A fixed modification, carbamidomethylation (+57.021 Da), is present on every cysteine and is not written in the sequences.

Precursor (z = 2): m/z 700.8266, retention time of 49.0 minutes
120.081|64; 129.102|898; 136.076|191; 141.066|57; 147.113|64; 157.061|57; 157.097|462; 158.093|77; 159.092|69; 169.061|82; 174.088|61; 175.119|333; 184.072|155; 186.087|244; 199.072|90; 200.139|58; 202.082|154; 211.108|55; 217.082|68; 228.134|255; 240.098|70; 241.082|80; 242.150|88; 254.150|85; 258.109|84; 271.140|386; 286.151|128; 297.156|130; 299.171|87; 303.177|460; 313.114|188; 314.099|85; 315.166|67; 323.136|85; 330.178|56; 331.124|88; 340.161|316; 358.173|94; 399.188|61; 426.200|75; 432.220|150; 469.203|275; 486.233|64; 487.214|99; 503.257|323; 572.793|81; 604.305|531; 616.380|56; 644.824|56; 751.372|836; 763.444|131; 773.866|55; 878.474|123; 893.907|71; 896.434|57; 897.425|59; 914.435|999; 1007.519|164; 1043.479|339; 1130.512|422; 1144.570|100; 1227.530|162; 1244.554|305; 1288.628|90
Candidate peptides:
1. (carb)-INSEYFTAEQR	confident
Modified residues: carbamylation on the N-terminus
Theoretical neutral mass: 1399.6368 Da
Mass error: +1.3 ppm
Backbone bonds with an ion: 10 of 10
Observed mass: 1399.639 Da
Residues whose order the peaks leave open: none
Explained peaks:
mz,ion
120.081,immonium F
129.102,a1
136.076,immonium Y
157.097,b1
158.093,y1-NH3
174.088,internal NS-CO
175.119,y1
184.072,internal NS-H2O
199.072,internal SE-H2O
202.082,internal NS
217.082,internal SE
240.098,internal EQ-H2O
258.109,internal EQ
271.140,b2
286.151,y2-NH3
303.177,y2
313.114,internal NSE-H2O
330.178,a3
331.124,internal NSE
340.161,b3-H2O
358.173,b3
432.220,y3
469.203,b4-H2O
486.233,y4-NH3
487.214,b4
503.257,y4
604.305,y5
751.372,y6
896.434,y7-H2O
914.435,y7
1043.479,y8
1130.512,y9
1227.530,y10-NH3
1244.554,y10

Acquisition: Source species: Homo sapiens. Which fragmentation method? HCD.